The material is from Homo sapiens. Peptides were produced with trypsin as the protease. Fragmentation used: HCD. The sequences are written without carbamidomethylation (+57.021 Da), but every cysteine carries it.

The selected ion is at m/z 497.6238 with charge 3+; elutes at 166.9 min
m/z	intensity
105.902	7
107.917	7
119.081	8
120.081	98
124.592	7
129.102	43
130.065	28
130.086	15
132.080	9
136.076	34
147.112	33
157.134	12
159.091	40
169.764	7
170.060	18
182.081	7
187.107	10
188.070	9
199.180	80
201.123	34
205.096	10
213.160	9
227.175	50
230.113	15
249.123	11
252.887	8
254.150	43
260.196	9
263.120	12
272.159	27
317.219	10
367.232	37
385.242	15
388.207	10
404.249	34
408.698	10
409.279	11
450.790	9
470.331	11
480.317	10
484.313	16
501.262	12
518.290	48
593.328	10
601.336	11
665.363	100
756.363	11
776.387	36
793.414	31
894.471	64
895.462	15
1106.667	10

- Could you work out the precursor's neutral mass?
  Take the m/z, subtract 1.00728, multiply what remains by 3, and you get 1489.850 Da.

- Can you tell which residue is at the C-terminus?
  That is lysine (K).

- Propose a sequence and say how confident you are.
  ILASLVTQFNSGLK (99%)

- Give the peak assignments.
  immonium F 120.081, y1-H2O 129.102, y1-NH3 130.086, y1 147.112, a2 199.180, int. SL 201.123, int. LV 213.160, b2 227.175, int. TQ 230.113, int. LAS-H2O 254.150, y2 260.196, int. LAS 272.159, y3 317.219, b4-H2O 367.232, b4 385.242, y7-H2O++ 388.207, y4 404.249, b5-H2O 480.317, y5-NH3 501.262, y5 518.290, y6 665.363, y7-NH3 776.387, y7 793.414, y8 894.471